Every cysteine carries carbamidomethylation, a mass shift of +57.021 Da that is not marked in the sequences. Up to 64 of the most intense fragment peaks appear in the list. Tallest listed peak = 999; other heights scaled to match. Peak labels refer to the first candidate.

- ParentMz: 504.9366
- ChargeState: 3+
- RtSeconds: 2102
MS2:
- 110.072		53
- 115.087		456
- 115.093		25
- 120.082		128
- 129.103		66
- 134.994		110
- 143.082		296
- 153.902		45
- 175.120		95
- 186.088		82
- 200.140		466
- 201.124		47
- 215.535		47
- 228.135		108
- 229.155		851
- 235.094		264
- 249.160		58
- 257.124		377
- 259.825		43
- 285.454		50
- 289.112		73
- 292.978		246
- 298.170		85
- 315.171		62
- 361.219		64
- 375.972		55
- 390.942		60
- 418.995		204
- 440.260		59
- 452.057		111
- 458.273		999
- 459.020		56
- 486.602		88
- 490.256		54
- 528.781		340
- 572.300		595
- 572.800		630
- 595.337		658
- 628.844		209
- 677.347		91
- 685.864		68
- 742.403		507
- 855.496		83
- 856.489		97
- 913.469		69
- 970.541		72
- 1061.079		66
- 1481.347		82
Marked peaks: 110.072 imm. H, 115.087 a(2), 120.082 imm. F, 143.082 b(2), 175.120 y(1), 186.088 int(AN), 200.140 int(NL-CO), 201.124 int(LS), 228.135 int(NL), 257.124 b(3), 298.170 y(5)++, 361.219 y(3), 440.260 y(4)-H2O, 458.273 y(4), 528.781 y(9)++, 572.300 y(10)++, 572.800 y(10)++ M+1, 595.337 y(5), 628.844 y(11)++, 677.347 y(12)-NH3++, 685.864 y(12)++, 742.403 y(6), 855.496 y(7)
Rank 1: AANLSSNLFHPSVR
Confidence in the match: secure, 99%
Molecular formula: C66H105N21O20; Theoretical neutral mass: 1511.7845 Da; Mass error: +2.3 ppm; Intensity explained: 69%; Organism: Homo sapiens; Neutral mass: 1511.788 Da

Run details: Sample organism: Homo sapiens. Fragmentation type: HCD.